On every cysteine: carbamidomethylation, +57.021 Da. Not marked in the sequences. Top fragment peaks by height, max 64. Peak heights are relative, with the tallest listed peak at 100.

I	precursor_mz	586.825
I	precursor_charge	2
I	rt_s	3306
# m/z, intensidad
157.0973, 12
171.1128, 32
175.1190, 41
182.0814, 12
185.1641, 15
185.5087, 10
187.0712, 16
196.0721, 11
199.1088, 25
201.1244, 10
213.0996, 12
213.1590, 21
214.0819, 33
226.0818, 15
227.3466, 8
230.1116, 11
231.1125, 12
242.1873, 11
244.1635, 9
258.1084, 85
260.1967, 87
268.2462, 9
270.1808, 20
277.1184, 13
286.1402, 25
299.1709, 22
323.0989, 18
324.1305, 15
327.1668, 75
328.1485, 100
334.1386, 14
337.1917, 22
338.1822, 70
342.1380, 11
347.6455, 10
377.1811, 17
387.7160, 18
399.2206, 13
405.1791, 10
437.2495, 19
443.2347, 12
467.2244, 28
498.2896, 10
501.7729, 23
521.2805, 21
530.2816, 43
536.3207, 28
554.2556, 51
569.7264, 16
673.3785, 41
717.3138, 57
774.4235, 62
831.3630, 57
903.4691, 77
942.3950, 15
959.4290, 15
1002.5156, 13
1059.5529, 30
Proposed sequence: LGVETHVVYR (0.99)
Modifications: none | Molecular formula: C53H85N15O15 | Share of listed intensity explained: 40% | Cleavages seen: 9 of 9 | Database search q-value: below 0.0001 | Measured neutral mass: 1171.635 Da | Order not shown by the fragments: none
Peaks accounted for: 175.12 -> y_1, 338.18 -> y_2, 437.25 -> y_3, 536.32 -> y_4, 673.38 -> y_5, 337.19 -> y_5^2, 774.42 -> y_6, 387.72 -> y_6^2, 903.47 -> y_7, 501.77 -> y_8^2, 1059.55 -> y_9, 530.28 -> y_9^2, 171.11 -> b_2, 270.18 -> b_3, 399.22 -> b_4, 443.23 -> y_7-H2O^2, 521.28 -> y_9-H2O^2, 242.19 -> a_3, 286.14 -> GVE internal, 467.22 -> VETH internal

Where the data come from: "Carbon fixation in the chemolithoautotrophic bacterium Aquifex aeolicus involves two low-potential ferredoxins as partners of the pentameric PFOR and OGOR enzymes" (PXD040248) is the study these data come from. The biological material was derived from Aquifex aeolicus. Sample conditions: strain: VF5; material: cells; medium: SME mineral medium with thiosulfate under H2/CO2; time: late exponential phase; extract: total protein extract (5% SDS), S-Trap digestion. The peptides come from proteins digested with trypsin. Spectra from Q Exactive, fragmentation method HCD.